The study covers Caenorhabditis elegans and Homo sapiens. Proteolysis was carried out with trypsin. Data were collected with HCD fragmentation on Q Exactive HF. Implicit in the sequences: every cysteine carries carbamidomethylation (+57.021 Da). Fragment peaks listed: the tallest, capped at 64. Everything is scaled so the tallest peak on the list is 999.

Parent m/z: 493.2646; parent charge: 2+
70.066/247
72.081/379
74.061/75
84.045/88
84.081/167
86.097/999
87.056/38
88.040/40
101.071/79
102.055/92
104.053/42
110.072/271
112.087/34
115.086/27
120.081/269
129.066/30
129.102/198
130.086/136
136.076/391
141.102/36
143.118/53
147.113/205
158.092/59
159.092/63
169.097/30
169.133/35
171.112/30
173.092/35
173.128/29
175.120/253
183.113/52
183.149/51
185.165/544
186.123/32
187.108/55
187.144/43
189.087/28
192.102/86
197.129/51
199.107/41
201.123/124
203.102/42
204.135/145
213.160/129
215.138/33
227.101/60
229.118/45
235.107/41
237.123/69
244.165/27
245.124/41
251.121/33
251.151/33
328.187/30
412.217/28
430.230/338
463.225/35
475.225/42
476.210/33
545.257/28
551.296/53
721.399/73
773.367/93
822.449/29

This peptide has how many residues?
The peptide has 9 residues.

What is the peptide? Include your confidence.
LVDLDPEGK 99%

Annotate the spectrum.
70.066 → Imm-P
72.081 → Imm-V
84.045 → Imm-E-H2O
84.081 → Imm-K-NH3
86.097 → Imm-L/I
88.040 → Imm-D
102.055 → Imm-E
129.102 → y(1)-H2O
130.086 → y(1)-NH3
147.113 → y(1)
185.165 → a(2)
186.123 → y(2)-H2O
187.108 → y(2)-NH3
199.107 → internal PE-CO
201.123 → internal DL-CO
204.135 → y(2)
213.160 → b(2)
227.101 → internal PE
229.118 → internal DL
328.187 → b(3)
412.217 → y(4)-H2O
430.230 → y(4)
545.257 → y(5)
773.367 → y(7)

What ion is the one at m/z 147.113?
That's y(1) at m/z 147.113, in other words the last residue (K), charge 1+.

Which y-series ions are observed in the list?
y1, y2, y4, y5 and y7.

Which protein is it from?
Probable arginine kinase F46H5.3 (F46H5.3, Q10454, Caenorhabditis elegans), residues 150 to 158.

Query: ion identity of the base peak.
At m/z 86.097 the ion is Imm-L/I, which denotes the immonium ion of leucine or isoleucine.